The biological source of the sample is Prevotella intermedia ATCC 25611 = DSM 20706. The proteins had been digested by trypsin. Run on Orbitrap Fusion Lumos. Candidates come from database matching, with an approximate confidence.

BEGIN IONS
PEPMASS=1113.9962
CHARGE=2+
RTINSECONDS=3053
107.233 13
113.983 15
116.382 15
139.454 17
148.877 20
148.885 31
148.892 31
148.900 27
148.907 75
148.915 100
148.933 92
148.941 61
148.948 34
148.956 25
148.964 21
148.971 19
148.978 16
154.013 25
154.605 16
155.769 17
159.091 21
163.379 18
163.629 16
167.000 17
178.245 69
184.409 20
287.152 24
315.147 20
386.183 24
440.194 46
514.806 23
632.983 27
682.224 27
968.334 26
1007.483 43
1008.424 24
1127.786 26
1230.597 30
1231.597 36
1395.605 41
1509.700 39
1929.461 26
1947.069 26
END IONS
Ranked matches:
1) QWAAMMLGDESYAGATSFYK, probability 0.60
2) other, probability 0.40
Observed mass: 2225.978 Da
Annotated peaks: b(4)-NH3 = 440.194, y(9) = 1007.483, y(13) = 1395.605, b(3) = 386.183, a(2) = 287.152, imm(W) = 159.091, b(2) = 315.147